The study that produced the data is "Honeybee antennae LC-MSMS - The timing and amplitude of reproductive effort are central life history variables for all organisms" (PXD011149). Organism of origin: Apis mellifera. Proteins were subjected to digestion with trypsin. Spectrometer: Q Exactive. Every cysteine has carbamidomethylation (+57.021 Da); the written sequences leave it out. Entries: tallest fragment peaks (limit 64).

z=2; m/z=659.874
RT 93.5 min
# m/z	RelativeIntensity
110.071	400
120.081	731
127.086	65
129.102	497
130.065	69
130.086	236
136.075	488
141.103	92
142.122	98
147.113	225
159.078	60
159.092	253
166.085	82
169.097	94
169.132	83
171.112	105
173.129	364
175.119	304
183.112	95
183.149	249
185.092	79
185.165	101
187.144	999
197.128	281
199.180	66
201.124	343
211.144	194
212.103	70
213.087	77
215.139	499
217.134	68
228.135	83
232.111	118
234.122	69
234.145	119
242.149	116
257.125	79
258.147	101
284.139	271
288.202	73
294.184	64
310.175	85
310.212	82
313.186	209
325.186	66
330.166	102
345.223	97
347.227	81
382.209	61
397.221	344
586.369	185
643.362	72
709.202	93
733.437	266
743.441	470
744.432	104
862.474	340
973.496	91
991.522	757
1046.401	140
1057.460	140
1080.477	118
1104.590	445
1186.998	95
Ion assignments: y1 (147.11) | y2 (234.15) | y3 (347.23) | y6 (743.44) | y9 (1104.59) | b2 (215.14) | b3 (330.17) | y1-H2O (129.10) | y1-NH3 (130.09) | b2-H2O (197.13) | a2 (187.14) | internal-PWI (397.22) | immonium F (120.08) | immonium W (159.09)
Proposed peptides: {"TIDFVPWIISK": "99%"}
PTMs: none; Chemical formula: C65H99N13O16; Intensity explained: 41%; Protein: Uncharacterized protein LOC726286 (LOC726286, A0A7M7L6X9); Measured neutral mass: 1317.733 Da; Order not fixed by the main ion series: T1-I2, F4-V5, P6-I8